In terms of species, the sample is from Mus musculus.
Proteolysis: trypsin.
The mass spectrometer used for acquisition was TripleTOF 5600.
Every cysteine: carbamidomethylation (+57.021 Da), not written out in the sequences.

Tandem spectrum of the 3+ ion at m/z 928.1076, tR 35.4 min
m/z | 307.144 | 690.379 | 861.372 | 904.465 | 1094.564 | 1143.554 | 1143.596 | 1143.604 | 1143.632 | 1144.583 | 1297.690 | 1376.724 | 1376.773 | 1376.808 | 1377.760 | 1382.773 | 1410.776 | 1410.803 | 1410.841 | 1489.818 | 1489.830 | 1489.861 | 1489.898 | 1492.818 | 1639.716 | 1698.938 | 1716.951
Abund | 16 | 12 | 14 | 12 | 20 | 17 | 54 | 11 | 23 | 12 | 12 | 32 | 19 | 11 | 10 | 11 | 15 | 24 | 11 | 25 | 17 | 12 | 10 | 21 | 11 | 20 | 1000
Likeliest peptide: GSNTCELVFEDCKVPAANVLSQESK [uncertain, 60%]
Observed mass: 2781.301 Da
Fragment annotation: 861.372 is b8, 904.465 is y8, 1143.604 is y11, 1639.716 is b14